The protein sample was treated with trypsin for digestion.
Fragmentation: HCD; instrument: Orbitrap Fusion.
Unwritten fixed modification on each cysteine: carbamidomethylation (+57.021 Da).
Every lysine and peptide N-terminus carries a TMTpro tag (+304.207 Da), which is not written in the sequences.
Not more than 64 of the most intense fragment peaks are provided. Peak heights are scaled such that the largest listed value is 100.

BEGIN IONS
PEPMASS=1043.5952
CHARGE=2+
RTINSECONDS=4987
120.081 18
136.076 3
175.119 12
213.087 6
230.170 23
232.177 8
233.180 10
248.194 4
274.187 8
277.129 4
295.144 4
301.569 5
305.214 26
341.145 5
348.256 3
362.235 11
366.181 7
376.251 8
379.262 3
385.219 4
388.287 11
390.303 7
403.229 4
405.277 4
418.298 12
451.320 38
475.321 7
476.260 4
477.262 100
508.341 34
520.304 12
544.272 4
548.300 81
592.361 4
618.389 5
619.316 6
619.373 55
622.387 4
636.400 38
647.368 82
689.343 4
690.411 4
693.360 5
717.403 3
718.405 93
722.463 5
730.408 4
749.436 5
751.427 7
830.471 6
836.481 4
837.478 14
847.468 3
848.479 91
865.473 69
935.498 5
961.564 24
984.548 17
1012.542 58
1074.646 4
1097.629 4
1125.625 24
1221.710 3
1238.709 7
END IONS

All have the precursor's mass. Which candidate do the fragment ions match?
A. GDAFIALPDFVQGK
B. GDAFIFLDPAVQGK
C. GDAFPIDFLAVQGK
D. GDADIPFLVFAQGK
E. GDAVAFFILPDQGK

E, namely GDAVAFFILPDQGK.

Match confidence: confident
Matched peaks: immonium F at 120.081; internal-PD at 213.087; internal-FF at 295.144; intact tag at 305.214; internal-PDQ at 341.145; b1 at 362.235; internal-AFF at 366.181; y1 at 451.320; b2 at 477.262; y2 at 508.341; a3 at 520.304; b3 at 548.300; y3-H2O at 618.389; y3-NH3 at 619.373; y3 at 636.400; b4 at 647.368; a5 at 690.411; b5 at 718.405; y4 at 751.427; y5-H2O at 830.471; a6 at 837.478; b6-H2O at 847.468; y5 at 848.479; b6 at 865.473; y6 at 961.564; a7 at 984.548; b7 at 1012.542; y7 at 1074.646; a8 at 1097.629; b8 at 1125.625; y8 at 1221.710; b9 at 1238.709